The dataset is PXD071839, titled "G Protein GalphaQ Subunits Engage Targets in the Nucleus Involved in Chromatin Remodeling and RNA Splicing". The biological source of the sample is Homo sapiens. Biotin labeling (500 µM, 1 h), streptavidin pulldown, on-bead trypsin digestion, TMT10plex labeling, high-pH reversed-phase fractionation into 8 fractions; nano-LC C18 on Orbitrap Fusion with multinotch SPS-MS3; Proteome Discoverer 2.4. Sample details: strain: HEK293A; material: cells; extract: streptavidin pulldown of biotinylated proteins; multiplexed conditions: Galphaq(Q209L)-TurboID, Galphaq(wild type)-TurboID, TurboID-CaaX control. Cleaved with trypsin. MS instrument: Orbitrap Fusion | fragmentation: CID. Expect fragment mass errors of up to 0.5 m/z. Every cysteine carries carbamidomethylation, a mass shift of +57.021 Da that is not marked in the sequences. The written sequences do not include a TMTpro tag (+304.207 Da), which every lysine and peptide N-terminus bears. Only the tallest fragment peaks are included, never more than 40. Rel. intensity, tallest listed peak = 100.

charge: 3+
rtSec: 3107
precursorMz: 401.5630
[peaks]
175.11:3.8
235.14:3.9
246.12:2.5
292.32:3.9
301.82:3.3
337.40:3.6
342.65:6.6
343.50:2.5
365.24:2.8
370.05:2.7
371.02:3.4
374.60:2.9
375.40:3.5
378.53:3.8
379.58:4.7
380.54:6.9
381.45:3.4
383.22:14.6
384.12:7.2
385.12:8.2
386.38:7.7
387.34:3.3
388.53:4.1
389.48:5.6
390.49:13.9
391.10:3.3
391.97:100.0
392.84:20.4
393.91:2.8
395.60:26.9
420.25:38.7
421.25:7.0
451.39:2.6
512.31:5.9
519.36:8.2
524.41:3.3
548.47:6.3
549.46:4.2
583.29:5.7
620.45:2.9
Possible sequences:
#1 TLTAEHAR (99%)
Modifications: only the fixed ones | Elemental formula: C45[13C]7H88N14[15N]2O16 | Share of listed intensity explained: 26% | Bonds covered: 6 of 7 | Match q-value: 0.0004 | Protein: DENN domain-containing protein 11 (DENND11, A4D1U4) | Measured neutral mass: 1201.667 Da | Residues whose order the peaks leave open: T1-L2
Peak assignments: y1 175.11, y2 246.12, y6²⁺ 342.65, y3-H2O 365.24, y3 383.22, y7-H2O²⁺ 390.49, p-H2O³⁺ 395.60, y4 512.31, b2 519.36, y5 583.29, b3 620.45